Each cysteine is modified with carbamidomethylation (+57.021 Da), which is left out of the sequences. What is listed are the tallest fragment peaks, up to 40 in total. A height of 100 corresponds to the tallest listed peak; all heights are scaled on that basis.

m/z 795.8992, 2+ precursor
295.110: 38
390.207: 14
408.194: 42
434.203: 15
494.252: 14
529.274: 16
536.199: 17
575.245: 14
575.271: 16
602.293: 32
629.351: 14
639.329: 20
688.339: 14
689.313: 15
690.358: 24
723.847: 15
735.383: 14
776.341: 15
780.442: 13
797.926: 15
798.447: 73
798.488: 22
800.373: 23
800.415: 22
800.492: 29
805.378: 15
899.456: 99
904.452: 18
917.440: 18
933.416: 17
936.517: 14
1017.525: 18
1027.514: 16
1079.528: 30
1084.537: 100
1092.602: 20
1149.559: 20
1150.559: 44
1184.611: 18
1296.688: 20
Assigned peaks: 295.110 b(2)+, 390.207 y(3)+, 408.194 b(3)+, 602.293 y(5)+, 689.313 y(6)+, 899.456 y(8)+, 1027.514 y(10)+, 1084.537 y(11)+, 1296.688 y(13)+
What it could be:
1) FM(ox)LVGGAPLSPDSQR, confident
Elemental formula: C69H111N19O22S
Monoisotopic mass: 1589.7872 Da
Share of listed intensity explained: 37%
Bonds covered: 8 of 14
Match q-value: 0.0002
Precursor neutral mass: 1589.784 Da
Residues whose order the peaks leave open: F1-M2, G6-A7, P8-L9, P11-D12, S13-R15

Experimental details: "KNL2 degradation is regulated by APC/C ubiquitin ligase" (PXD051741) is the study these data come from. Organism of origin: Arabidopsis thaliana. The sample: extract: IgG bead affinity purification, in-gel tryptic digest. Digestion protease: trypsin. Spectra from maXis.